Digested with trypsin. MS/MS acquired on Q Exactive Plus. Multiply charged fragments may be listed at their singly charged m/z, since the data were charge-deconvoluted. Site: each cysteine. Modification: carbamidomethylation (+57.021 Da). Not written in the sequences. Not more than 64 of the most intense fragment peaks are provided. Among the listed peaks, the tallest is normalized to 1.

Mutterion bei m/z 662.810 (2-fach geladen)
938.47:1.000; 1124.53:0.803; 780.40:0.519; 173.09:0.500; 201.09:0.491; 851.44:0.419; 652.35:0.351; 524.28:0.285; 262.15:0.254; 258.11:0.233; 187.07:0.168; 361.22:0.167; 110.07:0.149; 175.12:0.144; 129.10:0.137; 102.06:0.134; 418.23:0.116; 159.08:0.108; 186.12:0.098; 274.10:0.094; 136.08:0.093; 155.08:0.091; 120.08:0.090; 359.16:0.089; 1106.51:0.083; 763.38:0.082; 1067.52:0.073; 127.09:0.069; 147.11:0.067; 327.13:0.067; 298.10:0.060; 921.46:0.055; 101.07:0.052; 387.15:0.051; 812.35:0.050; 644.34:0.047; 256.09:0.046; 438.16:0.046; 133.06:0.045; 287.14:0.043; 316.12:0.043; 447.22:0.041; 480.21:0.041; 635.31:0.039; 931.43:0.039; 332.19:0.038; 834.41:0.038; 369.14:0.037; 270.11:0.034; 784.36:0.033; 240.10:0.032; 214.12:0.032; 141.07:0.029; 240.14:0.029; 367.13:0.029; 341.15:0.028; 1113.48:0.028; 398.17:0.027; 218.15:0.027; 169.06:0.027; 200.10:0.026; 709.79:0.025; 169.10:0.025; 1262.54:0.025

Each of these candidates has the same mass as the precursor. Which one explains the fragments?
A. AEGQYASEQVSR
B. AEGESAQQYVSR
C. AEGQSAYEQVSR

Candidate B.

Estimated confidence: firm
Peak labels:
mz,ion
101.07,imm(Q)
102.06,imm(E)
136.08,imm(Y)
141.07,int SA-H2O
159.08,int SA
169.06,int EG-H2O
173.09,a2
175.12,y1
187.07,int EG
200.10,int AQ
201.09,b2
240.10,b3-H2O
256.09,int GES-H2O
258.11,b3
262.15,y2
274.10,int GES
287.14,int SAQ
298.10,int EGE-H2O
316.12,int EGE
359.16,a4
361.22,y3
369.14,b4-H2O
387.15,b4
524.28,y4
635.31,y5-NH3
652.35,y5
763.38,y6-NH3
780.40,y6
834.41,y7-NH3
851.44,y7
938.47,y8
1067.52,y9
1124.53,y10